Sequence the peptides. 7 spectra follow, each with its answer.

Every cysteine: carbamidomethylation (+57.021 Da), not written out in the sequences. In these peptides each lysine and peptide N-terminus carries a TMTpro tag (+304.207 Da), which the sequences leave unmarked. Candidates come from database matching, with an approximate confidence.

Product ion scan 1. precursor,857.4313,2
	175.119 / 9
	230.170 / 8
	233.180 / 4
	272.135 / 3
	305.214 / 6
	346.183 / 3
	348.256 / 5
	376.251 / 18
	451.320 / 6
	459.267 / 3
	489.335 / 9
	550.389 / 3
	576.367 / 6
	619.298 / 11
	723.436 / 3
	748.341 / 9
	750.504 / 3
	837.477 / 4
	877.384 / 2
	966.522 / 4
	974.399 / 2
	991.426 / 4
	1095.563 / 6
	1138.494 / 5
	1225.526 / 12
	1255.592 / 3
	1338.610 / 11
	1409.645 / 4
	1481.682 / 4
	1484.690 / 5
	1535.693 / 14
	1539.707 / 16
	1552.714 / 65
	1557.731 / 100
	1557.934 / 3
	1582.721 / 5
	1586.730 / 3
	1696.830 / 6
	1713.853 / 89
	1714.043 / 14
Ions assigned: y1 (175.119); y3 (346.183); y4 (459.267); y5 (619.298); y6 (748.341); y7 (877.384); y8 (991.426); y9 (1138.494); y10 (1225.526); y11 (1338.610); b1 (376.251); b2 (489.335); b3 (576.367); b4 (723.436); b5 (837.477); b6 (966.522); b7 (1095.563); b8 (1255.592); y2-NH3 (272.135); y8-NH3 (974.399); a1 (348.256); p (1713.853); whole tag (305.214)
Top hit: ALSFNEECLGNR (confident, 99%)
Precursor error: +0.2 ppm
Cleavages seen: 10 of 11
Protein: Eukaryotic translation initiation factor 4B (EIF4B, A0A9F2R388)
Protein positions: 159-170
Stretches of unproven order: G10-N11

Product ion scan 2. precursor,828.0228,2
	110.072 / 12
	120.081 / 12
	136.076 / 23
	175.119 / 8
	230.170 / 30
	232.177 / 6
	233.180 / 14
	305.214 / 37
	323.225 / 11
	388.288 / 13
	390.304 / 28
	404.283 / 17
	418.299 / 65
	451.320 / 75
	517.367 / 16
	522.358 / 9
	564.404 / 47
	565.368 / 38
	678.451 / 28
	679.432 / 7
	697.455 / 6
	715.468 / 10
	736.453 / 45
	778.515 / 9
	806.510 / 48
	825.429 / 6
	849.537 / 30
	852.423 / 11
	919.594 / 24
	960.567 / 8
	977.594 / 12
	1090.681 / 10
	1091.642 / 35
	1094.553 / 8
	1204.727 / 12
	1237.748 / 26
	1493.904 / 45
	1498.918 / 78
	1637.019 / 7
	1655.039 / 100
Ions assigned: y1 (451.320); y2 (564.404); y3 (679.432); y4 (736.453); y5 (849.537); y6 (977.594); y7 (1090.681); y8 (1237.748); b1 (418.299); b2 (565.368); b3 (678.451); b4 (806.510); b5 (919.594); b7 (1091.642); b8 (1204.727); y6-NH3 (960.567); a1 (390.304); a4 (778.515); p (1655.039); F immonium (120.081); whole tag (305.214)
Top hit: IFLQIGDIK (confident, 99%)
Precursor error: -0.3 ppm
Cleavages seen: 8 of 8
Protein: Trafficking protein particle complex subunit 12 (TRAPPC12, A0A9F5IHJ2)
Protein positions: 657-665
Stretches of unproven order: none

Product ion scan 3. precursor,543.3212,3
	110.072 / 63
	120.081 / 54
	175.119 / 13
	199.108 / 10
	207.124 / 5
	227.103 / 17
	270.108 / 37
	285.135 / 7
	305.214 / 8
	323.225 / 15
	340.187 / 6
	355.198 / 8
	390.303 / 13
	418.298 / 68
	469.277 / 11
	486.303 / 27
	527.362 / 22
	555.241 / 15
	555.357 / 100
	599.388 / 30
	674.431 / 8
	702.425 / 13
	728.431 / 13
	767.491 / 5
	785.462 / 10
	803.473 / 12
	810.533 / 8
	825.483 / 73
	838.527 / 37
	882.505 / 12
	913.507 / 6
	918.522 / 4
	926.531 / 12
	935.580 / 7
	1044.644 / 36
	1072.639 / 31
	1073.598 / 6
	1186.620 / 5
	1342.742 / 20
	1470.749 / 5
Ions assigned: y1 (175.119); y4 (486.303); y5 (599.388); y6 (728.431); y7 (825.483); y8 (926.531); y9 (1073.598); b1 (418.298); b2 (555.357); b3 (702.425); b4 (803.473); y4-NH3 (469.277); b4-H2O (785.462); a1 (390.303); a2 (527.362); a3 (674.431); internal TP (199.108); internal PE (227.103); internal HF (285.135); internal PEL (340.187); H immonium (110.072); F immonium (120.081); whole tag (305.214)
Top hit: IHFTPELPTIR (confident, 99%)
Precursor error: -0.0 ppm
Cleavages seen: 8 of 10
Protein: Amine oxidase (LOC103050194, A0A9F5N1Z4)
Protein positions: 51-61
Stretches of unproven order: P8-I10

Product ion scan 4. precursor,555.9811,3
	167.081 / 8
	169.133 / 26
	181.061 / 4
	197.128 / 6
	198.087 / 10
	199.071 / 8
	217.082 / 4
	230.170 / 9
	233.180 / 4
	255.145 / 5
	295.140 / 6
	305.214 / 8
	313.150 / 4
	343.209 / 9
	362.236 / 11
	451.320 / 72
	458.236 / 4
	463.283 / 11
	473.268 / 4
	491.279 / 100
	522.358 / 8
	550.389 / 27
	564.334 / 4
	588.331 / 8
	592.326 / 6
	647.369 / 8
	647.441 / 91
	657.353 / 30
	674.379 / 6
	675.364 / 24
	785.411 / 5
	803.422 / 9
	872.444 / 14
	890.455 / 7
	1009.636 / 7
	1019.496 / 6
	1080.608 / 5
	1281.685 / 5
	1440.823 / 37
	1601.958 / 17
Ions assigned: y1 (451.320); y2 (550.389); y3 (647.441); b1 (362.236); b2 (491.279); b3 (588.331); b4 (675.364); b5 (803.422); b6 (890.455); b7 (1019.496); b2-H2O (473.268); b4-H2O (657.353); b5-H2O (785.411); b6-H2O (872.444); a2 (463.283); a4 (647.369); internal PV-CO (169.133); internal PV (197.128); internal SE-H2O (199.071); internal SE (217.082); internal PSQ-H2O (295.140); internal PSQ (313.150); whole tag (305.214)
Top hit: GEPSQSEPVK (confident, 99%)
Precursor error: -0.9 ppm
Cleavages seen: 9 of 9
Protein: Titin (TTN, A0A9F5I8Y1)
Protein positions: 19849-19858
Stretches of unproven order: none

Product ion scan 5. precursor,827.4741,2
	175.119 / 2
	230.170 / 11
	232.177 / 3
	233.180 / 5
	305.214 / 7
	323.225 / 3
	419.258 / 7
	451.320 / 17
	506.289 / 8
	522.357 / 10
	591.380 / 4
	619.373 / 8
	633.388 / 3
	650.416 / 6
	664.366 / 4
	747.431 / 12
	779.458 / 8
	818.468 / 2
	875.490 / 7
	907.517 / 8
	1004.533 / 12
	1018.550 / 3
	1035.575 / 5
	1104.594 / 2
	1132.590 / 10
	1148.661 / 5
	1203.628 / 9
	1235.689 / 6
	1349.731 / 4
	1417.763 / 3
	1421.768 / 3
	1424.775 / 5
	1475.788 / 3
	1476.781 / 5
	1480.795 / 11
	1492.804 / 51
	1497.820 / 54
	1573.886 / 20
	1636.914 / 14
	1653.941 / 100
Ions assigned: y1 (451.320); y2 (522.357); y3 (650.416); y4 (779.458); y5 (907.517); y6 (1035.575); y7 (1148.661); y8 (1235.689); b1 (419.258); b2 (506.289); b3 (619.373); b4 (747.431); b5 (875.490); b6 (1004.533); b7 (1132.590); b8 (1203.628); y3-NH3 (633.388); y6-NH3 (1018.550); a3 (591.380); a7 (1104.594); p-H2O(2+) (818.468); p (1653.941); whole tag (305.214)
Top hit: NSLQQEQAK (confident, 99%)
Precursor error: -0.4 ppm
Cleavages seen: 8 of 8
Protein: RCR-type E3 ubiquitin transferase (MYCBP2, A0A9F5IT34)
Protein positions: 2190-2198
Stretches of unproven order: none

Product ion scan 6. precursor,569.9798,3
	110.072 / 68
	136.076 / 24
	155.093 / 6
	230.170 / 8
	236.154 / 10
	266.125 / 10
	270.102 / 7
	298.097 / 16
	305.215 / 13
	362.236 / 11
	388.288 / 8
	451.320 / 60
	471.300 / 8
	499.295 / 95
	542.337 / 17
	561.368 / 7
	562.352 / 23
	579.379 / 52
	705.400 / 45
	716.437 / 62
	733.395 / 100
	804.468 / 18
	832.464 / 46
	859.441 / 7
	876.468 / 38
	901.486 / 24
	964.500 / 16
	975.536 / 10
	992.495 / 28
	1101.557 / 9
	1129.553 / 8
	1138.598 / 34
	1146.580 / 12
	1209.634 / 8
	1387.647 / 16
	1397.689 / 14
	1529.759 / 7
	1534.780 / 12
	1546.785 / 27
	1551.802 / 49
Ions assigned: y1 (451.320); y2 (579.379); y3 (716.437); y4 (876.468); y5 (975.536); y6 (1138.598); y7 (1209.634); b1 (362.236); b2 (499.295); b4 (733.395); b5 (832.464); b6 (992.495); b7 (1129.553); y2-H2O (561.368); y2-NH3 (562.352); y4-NH3 (859.441); a2 (471.300); a3 (542.337); a4 (705.400); a5 (804.468); a6 (964.500); a7 (1101.557); internal HQ (266.125); internal CH-CO (270.102); internal CH (298.097); H immonium (110.072); Y immonium (136.076); whole tag (305.215)
Top hit: GHAYVCHQK (confident, 99%)
Precursor error: +0.2 ppm
Cleavages seen: 8 of 8
Protein: Glutamine--tRNA ligase (QARS, A0A9F2WF58)
Protein positions: 361-369
Stretches of unproven order: none

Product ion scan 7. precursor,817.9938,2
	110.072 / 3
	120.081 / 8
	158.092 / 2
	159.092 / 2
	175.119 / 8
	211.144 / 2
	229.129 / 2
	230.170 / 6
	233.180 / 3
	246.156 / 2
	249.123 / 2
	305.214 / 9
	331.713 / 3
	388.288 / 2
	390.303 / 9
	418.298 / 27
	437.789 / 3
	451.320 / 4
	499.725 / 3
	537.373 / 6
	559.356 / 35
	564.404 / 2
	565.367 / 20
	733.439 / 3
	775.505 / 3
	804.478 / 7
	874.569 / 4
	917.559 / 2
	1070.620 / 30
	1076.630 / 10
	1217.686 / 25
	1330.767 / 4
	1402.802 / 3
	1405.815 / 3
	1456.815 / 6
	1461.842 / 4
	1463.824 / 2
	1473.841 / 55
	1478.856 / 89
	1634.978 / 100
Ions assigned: y1 (175.119); y2 (246.156); y5 (559.356); y10 (1070.620); y11 (1217.686); b1 (418.298); b2 (565.367); b4 (775.505); b5 (874.569); b7 (1076.630); y1-NH3 (158.092); y2-NH3 (229.129); a1 (390.303); a2 (537.373); p (1634.978); F immonium (120.081); whole tag (305.214)
Top hit: LFPLVSDLLSAR (confident, 99%)
Precursor error: +0.2 ppm
Cleavages seen: 7 of 11
Protein: Methyltransferase HEMK2 (N6AMT1, A0A9F2WJE0)
Protein positions: 154-165
Stretches of unproven order: P3-L4, S6-D7, L8-S10

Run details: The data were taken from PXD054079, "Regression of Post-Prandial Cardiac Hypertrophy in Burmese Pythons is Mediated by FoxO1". Sampled organism(s): Python bivittatus. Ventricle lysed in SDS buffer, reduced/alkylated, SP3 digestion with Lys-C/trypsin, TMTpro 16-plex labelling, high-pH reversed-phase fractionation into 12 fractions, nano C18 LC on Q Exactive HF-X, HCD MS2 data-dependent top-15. Digestion protease: trypsin. Source instrument: Q Exactive HF-X. These are deconvoluted peaks, so an ion of higher charge, the precursor included, can appear at its 1+ m/z.